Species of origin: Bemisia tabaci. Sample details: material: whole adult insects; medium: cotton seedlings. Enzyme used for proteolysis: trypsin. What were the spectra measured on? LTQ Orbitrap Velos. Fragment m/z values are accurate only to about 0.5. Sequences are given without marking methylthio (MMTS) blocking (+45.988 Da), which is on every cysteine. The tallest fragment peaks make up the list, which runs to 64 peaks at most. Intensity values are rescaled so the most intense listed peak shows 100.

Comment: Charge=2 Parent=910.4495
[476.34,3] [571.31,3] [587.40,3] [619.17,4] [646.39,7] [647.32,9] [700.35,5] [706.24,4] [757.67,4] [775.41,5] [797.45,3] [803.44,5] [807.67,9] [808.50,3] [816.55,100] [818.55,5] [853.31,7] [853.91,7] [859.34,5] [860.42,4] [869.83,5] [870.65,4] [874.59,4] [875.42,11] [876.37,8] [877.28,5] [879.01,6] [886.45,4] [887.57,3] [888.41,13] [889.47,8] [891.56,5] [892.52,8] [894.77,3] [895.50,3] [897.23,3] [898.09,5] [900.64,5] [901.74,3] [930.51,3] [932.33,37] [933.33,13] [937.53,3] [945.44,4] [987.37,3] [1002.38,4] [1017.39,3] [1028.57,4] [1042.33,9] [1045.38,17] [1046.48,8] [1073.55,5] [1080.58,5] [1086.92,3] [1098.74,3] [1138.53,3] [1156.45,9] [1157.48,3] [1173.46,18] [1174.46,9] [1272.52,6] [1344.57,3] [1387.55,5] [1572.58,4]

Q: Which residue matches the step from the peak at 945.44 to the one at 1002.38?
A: The observed gap, 56.94, agrees with the residue mass of glycine (G), 57.02.

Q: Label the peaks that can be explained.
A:
- y(4), 476.34
- y(6) +GL, 646.39
- y(8) +GD, 818.55
- y(9) +G, 875.42
- y(10) +G, 932.33
- y(11) +L, 1045.38
- y(12) +Q, 1173.46
- y(12)^2+, 587.40
- y(13) +V, 1272.52
- y(16)^2+ +PDF, 816.55
- b(6), 647.32
- b(7) +Q, 775.41
- b(8) +L, 888.41
- b(9) +G, 945.44
- b(10) +G, 1002.38
- b(14), 1344.57
- b(16) +DL, 1572.58
- y(5)-H2O, 571.31
- y(11)-NH3, 1028.57
- y(16)-H2O^2+, 807.67
- b(11)-NH3, 1042.33
- b(12)-H2O, 1156.45
- a(6), 619.17
- y(9) M+1, 876.37
- b(8) M+1, 889.47
- y(10) M+1, 933.33
- y(11) M+1, 1046.48

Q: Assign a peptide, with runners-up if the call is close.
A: GMPDFVQLGGGDGLDLTK [0.99]

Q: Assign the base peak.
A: Peak m/z 816.55 -> y(16)^2+: the last 16 residues (PDFVQLGGGDGLDLTK), charge 2+.

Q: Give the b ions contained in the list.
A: b6, b7, b8, b9, b10, b14 and b16.